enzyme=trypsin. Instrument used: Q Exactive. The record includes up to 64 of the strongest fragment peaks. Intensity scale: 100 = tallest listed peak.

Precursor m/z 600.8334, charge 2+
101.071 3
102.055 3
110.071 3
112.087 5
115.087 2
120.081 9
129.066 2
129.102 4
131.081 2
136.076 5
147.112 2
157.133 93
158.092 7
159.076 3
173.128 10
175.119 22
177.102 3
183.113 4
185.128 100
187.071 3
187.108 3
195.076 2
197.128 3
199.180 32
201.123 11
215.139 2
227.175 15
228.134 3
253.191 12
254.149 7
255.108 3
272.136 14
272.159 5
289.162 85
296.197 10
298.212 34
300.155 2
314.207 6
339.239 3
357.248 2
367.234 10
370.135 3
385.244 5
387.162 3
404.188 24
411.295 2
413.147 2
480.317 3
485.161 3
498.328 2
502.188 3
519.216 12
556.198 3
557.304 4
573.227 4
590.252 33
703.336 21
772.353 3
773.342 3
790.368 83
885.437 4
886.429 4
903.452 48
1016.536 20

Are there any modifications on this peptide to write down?
None.

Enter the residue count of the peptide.
11 residues.

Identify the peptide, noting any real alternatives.
AIILSLADDNR
Conf.: 99%

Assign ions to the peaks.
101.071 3 n/a
102.055 3 n/a
110.071 3 n/a
112.087 5 imm R-NH3
115.087 2 n/a
120.081 9 n/a
129.066 2 n/a
129.102 4 n/a
131.081 2 n/a
136.076 5 n/a
147.112 2 n/a
157.133 93 a2
158.092 7 y1-NH3
159.076 3 internal AD-CO
173.128 10 internal LS-CO
175.119 22 y1
177.102 3 n/a
183.113 4 internal LS-H2O
185.128 100 b2
187.071 3 internal AD
187.108 3 n/a
195.076 2 n/a
197.128 3 n/a
199.180 32 internal II-CO
201.123 11 internal LS
215.139 2 n/a
227.175 15 internal II
228.134 3 n/a
253.191 12 n/a
254.149 7 internal SLA-H2O
255.108 3 n/a
272.136 14 y2-NH3
272.159 5 internal SLA
289.162 85 y2
296.197 10 internal ILS-H2O
298.212 34 b3
300.155 2 internal LAD
314.207 6 internal ILS
339.239 3 n/a
357.248 2 n/a
367.234 10 n/a
370.135 3 n/a
385.244 5 internal LSLA
387.162 3 y3-NH3
404.188 24 y3
411.295 2 b4
413.147 2 n/a
480.317 3 b5-H2O
485.161 3 n/a
498.328 2 b5
502.188 3 y4-NH3
519.216 12 y4
556.198 3 n/a
557.304 4 n/a
573.227 4 y5-NH3
590.252 33 y5
703.336 21 y6
772.353 3 y7-H2O
773.342 3 y7-NH3
790.368 83 y7
885.437 4 y8-H2O
886.429 4 y8-NH3
903.452 48 y8
1016.536 20 y9

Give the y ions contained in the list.
y1, y2, y3, y4, y5, y6, y7, y8 and y9.

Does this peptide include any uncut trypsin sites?
None present.

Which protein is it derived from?
DUF1400 domain-containing protein (Synpcc7942_0834, Q31Q04), residues 123 to 133 (other genes whose proteins hold it: 1).

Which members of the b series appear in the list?
b2, b3, b4 and b5.